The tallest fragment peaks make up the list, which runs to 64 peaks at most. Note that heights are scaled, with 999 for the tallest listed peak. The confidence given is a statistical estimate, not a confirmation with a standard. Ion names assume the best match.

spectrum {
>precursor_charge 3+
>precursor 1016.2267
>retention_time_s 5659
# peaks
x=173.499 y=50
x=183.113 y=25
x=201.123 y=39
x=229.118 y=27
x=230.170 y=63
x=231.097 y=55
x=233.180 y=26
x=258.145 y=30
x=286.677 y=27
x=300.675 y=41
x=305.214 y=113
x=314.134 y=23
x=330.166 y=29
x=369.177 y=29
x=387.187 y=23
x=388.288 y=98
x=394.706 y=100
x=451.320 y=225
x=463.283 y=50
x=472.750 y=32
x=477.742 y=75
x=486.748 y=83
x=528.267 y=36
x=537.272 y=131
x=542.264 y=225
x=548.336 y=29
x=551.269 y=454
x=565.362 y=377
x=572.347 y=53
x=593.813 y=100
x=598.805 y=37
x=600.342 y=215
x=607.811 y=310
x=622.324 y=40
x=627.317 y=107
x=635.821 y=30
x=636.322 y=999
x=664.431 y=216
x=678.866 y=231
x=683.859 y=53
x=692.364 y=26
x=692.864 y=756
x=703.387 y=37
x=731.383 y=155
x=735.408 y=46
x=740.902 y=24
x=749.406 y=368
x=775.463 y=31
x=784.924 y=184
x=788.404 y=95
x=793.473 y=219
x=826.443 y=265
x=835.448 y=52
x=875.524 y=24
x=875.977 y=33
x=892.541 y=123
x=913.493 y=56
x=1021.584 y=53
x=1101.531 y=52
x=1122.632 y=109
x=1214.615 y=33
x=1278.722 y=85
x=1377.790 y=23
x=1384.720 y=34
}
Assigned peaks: y1 at 451.320, y2 at 565.362, y3 at 664.431, y4 at 793.473, y5 at 892.541, y6 at 1021.584, y7 at 1122.632, y9 at 1278.722, y10 at 1377.790, b2 at 463.283, b3 at 600.342, b3^2 at 300.675, b4 at 731.383, b5 at 788.404, b5^2 at 394.706, b7^2 at 486.748, b8 at 1101.531, b8^2 at 551.269, b9 at 1214.615, b9^2 at 607.811, b10^2 at 636.322, b11 at 1384.720, b11^2 at 692.864, b12^2 at 749.406, b13^2 at 784.924, b14^2 at 835.448, b16^2 at 913.493, y2-17 at 548.336, y4-18 at 775.463, b7-18^2 at 477.742, b8-18^2 at 542.264, b9-18^2 at 598.805, b10-18^2 at 627.317, b11-18^2 at 683.859, b14-18^2 at 826.443, b15-18^2 at 875.977, a3 at 572.347, a4 at 703.387, TV-18 internal at 183.113, TV internal at 201.123, EV internal at 229.118, TE internal at 231.097, TVG internal at 258.145, PSE internal at 314.134, SEI internal at 330.166, SEIG internal at 387.187, whole tag at 305.214
Best match: (tmtpro)-GTHMGPSEIGLLATVGVTEVEVNK(tmtpro) (99%)
Mods: a TMTpro tag on the N-terminus and a TMTpro tag on K24
Formula: C121[13C]14H226N30[15N]4O42S
Calculated mass: 3045.6666 Da
Intensity explained: 87%
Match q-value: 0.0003
Protein: Gephyrin (Gphn, Q03555)
Protein positions: 506-529
Species: Rattus norvegicus
Neutral mass: 3045.658 Da

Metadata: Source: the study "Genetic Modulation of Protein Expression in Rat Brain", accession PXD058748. The sample was sourced from Rattus norvegicus. The sample: material: whole brain. Protein cleavage by trypsin. The spectra come from Orbitrap Fusion, and fragmentation was by HCD.